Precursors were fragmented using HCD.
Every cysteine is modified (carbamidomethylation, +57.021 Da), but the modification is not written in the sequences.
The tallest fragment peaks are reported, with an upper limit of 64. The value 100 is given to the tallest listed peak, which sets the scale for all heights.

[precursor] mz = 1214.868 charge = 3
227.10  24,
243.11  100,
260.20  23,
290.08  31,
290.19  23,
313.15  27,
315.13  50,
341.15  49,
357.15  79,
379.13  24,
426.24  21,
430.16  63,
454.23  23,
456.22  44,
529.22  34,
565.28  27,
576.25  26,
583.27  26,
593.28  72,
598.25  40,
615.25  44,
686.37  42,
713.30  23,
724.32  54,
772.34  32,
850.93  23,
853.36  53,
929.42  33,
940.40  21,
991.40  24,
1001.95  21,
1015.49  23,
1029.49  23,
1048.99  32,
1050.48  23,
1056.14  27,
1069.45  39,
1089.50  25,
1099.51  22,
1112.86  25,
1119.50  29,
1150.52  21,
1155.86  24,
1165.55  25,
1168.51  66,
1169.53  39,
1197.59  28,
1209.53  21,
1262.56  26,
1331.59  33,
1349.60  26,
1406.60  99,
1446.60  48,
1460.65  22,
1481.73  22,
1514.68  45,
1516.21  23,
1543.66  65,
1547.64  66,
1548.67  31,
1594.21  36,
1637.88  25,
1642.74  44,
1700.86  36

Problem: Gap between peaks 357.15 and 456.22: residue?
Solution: The interval measures 99.07 and matches valine (V), residue mass 99.07.

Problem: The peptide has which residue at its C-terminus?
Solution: Cysteine (C).

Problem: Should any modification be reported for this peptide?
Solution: None to report.

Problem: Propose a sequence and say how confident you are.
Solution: NQNVHMESEVYDTPENIVHGSGSQLFDHVAEC (99%)

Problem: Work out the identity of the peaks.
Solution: b2+ at 243.11, y13+ at 1406.60, b3+ at 357.15, b5+ at 593.28, b10+ at 1168.51, b13+ at 1547.64, y14+ at 1543.66, b6+ at 724.32, b7+ at 853.36, int. PEN at 341.15, b12+ at 1446.60, b27++ at 1514.68, b4+ at 456.22, y15+ at 1642.74, y5+ at 615.25, b9+ at 1069.45, y28++ at 1594.21, b11+ at 1331.59, y14++ at 772.34, y2-H2O+ at 290.08, a5+ at 565.28, y11+ at 1262.56, b5-NH3+ at 576.25, y12+ at 1349.60, y3+ at 379.13, int. PE at 227.10, b18++ at 1050.48, int. PENI at 454.23, b8+ at 940.40, b10-H2O+ at 1150.52

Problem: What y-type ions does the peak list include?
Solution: y3, y5, y11, y12, y13, y14, y15 and y28.